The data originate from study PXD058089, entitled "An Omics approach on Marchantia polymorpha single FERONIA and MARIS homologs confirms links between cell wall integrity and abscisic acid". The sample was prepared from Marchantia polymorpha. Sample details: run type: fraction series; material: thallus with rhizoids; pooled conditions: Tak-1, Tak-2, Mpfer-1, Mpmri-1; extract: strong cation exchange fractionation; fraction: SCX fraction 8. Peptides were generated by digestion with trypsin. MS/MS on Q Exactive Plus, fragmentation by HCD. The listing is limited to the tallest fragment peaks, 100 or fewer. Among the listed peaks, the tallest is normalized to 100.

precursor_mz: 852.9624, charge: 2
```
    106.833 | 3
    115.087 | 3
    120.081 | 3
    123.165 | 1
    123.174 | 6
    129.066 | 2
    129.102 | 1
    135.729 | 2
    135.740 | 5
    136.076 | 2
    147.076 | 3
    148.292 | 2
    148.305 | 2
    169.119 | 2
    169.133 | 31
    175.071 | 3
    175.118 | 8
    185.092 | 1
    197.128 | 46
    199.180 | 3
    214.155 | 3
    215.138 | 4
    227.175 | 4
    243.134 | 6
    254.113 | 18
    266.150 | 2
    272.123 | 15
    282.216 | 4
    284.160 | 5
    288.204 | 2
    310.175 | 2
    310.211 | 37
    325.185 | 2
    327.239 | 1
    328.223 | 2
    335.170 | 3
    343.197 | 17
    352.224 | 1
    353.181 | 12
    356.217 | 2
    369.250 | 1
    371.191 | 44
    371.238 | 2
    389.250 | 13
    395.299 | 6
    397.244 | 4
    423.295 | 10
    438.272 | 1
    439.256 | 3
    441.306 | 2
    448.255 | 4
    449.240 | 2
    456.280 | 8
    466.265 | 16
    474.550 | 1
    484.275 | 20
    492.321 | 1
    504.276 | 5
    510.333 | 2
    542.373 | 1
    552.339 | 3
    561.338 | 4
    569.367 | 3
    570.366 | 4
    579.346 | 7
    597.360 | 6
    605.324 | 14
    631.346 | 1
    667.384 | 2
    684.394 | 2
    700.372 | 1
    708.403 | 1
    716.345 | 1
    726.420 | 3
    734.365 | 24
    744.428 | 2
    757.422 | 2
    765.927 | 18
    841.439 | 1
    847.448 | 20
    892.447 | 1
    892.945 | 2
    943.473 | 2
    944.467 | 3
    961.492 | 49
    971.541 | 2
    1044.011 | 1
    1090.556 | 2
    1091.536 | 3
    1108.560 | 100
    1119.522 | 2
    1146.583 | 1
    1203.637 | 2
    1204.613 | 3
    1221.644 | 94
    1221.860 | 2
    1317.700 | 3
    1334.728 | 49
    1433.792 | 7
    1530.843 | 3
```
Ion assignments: {"y1 +R": 175.118, "y2 +L": 288.204, "y3 +T": 389.250, "y4 +D": 504.276, "y5 +T": 605.324, "y6 +E": 734.365, "y7 +L": 847.448, "y8 +N": 961.492, "y9 +F": 1108.560, "y10 +L": 1221.644, "y11 +I": 1334.728, "y12 +V": 1433.792, "y13 +P": 1530.843, "y13^2+": 765.927, "b2 +SS": 175.071, "b3 +P": 272.123, "b4 +V": 371.191, "b5 +I": 484.275, "b6 +L": 597.360, "b7 +F": 744.428, "y3-18": 371.238, "y8-18": 943.473, "y8-17": 944.467, "y9-18": 1090.556, "y9-17": 1091.536, "y10-18": 1203.637, "y10-17": 1204.613, "y11-17": 1317.700, "y12-18^2+": 708.403, "y13-17^2+": 757.422, "b3-18": 254.113, "b4-18": 353.181, "b5-18": 466.265, "b6-18": 579.346, "b7-18": 726.420, "b8-17": 841.439, "a2": 147.076, "a4": 343.197, "a5": 456.280, "a6": 569.367, "internal PV-28": 169.133, "internal SP": 185.092, "internal PV": 197.128, "internal IL-28": 199.180, "internal TL": 215.138, "internal IL": 227.175, "internal LE": 243.134, "internal SPV-18": 266.150, "internal SPV": 284.160, "internal PVI": 310.211, "internal SPVI": 397.244, "internal PVIL": 423.295, "internal PVILF": 570.366, "immonium F": 120.081}
Candidates: {"SSPVILFNLETDTLR": 0.99}
Modifications: none; Chemical formula: C76H125N19O25; Theoretical neutral mass: 1703.9094 Da; Error: +0.5 ppm; Bond coverage: 13 of 14; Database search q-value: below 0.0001; Protein match: DUF1995 domain-containing protein (AXG93_773s1730, A0A176WC18); Residues: 248-262; Taxon: Marchantia polymorpha; Neutral mass: 1703.910 Da